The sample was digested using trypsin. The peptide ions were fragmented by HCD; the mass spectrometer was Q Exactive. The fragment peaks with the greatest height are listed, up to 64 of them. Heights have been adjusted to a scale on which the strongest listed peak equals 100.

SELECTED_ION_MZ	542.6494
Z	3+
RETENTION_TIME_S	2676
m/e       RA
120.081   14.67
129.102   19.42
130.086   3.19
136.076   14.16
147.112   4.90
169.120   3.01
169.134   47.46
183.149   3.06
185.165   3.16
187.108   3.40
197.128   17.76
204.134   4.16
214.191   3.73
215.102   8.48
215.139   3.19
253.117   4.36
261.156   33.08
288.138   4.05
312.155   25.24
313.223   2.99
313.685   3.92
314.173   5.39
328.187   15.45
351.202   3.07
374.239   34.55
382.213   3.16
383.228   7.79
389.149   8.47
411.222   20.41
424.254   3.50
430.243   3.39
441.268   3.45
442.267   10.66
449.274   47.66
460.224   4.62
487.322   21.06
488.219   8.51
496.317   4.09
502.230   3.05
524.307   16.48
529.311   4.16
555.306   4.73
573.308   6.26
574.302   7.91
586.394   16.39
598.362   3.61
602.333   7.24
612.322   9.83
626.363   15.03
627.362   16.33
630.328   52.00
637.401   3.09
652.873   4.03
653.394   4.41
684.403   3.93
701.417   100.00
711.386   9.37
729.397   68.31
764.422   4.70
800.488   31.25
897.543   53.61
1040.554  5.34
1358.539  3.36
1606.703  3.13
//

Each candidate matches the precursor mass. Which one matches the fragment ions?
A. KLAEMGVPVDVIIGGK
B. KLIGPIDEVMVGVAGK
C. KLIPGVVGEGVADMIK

A: KLAEMGVPVDVIIGGK.

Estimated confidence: 99%
Ions assigned: 147.112 y1, 204.134 y2, 261.156 y3, 374.239 y4, 487.322 y5, 586.394 y6, 701.417 y7, 800.488 y8, 897.543 y9, 449.274 y9(2+), 313.223 b3, 442.267 b4, 573.308 b5, 630.328 b6, 729.397 b7, 1040.554 b10, 129.102 y1-H2O, 130.086 y1-NH3, 187.108 y2-NH3, 424.254 b4-H2O, 612.322 b6-H2O, 711.386 b7-H2O, 214.191 a2, 602.333 a6, 169.134 int. VP-CO, 197.128 int. VP, 215.102 int. VD, 288.138 int. MGV, 312.155 int. PVD, 314.173 int. LAE, 328.187 int. DVI, 389.149 int. AEMG, 411.222 int. VPVD, 441.268 int. DVII, 524.307 int. PVDVI